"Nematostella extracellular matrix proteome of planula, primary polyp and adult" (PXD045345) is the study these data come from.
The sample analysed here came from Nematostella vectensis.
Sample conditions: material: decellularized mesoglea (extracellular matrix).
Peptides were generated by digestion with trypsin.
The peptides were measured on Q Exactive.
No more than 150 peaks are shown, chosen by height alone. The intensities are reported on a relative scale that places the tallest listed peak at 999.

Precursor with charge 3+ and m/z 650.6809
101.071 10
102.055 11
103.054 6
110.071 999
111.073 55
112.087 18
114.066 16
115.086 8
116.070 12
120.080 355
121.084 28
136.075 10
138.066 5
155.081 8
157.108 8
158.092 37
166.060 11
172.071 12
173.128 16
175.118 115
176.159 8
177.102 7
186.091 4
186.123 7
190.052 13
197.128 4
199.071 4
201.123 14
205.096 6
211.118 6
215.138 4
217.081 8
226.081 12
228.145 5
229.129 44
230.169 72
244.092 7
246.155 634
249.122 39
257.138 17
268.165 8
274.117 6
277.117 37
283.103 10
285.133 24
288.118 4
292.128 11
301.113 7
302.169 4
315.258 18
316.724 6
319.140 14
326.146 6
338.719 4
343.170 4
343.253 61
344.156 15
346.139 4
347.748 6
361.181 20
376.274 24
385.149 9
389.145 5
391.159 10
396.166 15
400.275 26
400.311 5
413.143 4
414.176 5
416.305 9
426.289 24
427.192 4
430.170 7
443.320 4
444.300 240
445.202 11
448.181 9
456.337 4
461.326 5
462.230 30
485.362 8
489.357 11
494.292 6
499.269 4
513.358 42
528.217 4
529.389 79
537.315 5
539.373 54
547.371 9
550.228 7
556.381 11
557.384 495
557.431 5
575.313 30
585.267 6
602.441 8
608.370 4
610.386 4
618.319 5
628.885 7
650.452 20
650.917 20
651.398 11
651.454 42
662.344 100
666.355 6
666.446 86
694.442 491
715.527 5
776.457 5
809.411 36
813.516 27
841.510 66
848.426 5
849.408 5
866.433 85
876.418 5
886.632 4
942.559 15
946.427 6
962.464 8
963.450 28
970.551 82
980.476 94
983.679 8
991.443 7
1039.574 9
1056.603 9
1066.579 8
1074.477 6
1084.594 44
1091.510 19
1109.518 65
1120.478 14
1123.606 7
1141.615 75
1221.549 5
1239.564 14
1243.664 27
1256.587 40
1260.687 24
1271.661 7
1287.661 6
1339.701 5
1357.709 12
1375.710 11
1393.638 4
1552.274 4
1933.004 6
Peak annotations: Imm-E = 102.06, Imm-H = 110.07, Imm-H M+1 = 111.07, Imm-R-NH3 = 112.09, Imm-F = 120.08, Imm-F M+1 = 121.08, y1-H2O = 157.11, y1-NH3 = 158.09, int. NG = 172.07, int. SL-CO = 173.13, y1 = 175.12, int. GF-CO = 177.10, int. TI-H2O = 197.13, int. TD-H2O = 199.07, int. SL = 201.12, int. GF = 205.10, int. TI = 215.14, int. TD = 217.08, int. EN-H2O = 226.08, y2-H2O = 228.15, y2-NH3 = 229.13, cleaved tag = 230.17, int. EN = 244.09, y2 = 246.16, int. FE-CO = 249.12, int. HF-CO = 257.14, int. GFS-H2O = 274.12, int. FE = 277.12, int. ENG-H2O = 283.10, int. HF = 285.13, int. TDA = 288.12, int. GFS = 292.13, int. ENG = 301.11, int. SLT = 302.17, a1 = 315.26, int. NGF = 319.14, b4-H2O^2 = 338.72, y3-H2O = 343.17, b1 = 343.25, y3-NH3 = 344.16, y3 = 361.18, int. FEN = 391.16, int. HFE-H2O = 396.17, int. HFE = 414.18, a2 = 416.31, b2-H2O = 426.29, b2 = 444.30, y4-NH3 = 445.20, int. FENG = 448.18, y4 = 462.23, int. HFEN = 528.22, a3 = 529.39, b3-H2O = 539.37, b3 = 557.38, y5 = 575.31, y6 = 662.34, a4 = 666.45, b4 = 694.44, y7 = 809.41, a5 = 813.52, b5 = 841.51, y8-H2O = 848.43, y8-NH3 = 849.41, y8 = 866.43, a6 = 942.56, y9-H2O = 962.46, y9-NH3 = 963.45, b6 = 970.55, y9 = 980.48, a7 = 1056.60, b7-H2O = 1066.58, b7 = 1084.59, y10-H2O = 1091.51, y10 = 1109.52, b8-H2O = 1123.61, b8 = 1141.62, y11-NH3 = 1239.56, y11 = 1256.59, b9-NH3 = 1271.66, b10-H2O = 1357.71, b10 = 1375.71, y12 = 1393.64
Best match: (+229.16)-LTIHFENGFSLTDAR
P(correct): 0.99
Formula: C85[13C]4H137N22[15N]O26; Calculated monoisotopic mass: 1949.0210 Da; Intensity explained: 89%; Backbone bonds with an ion: 14 of 14; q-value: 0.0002; Protein's organism: Nematostella vectensis; Precursor neutral mass: 1949.021 Da; Order taken from the database: none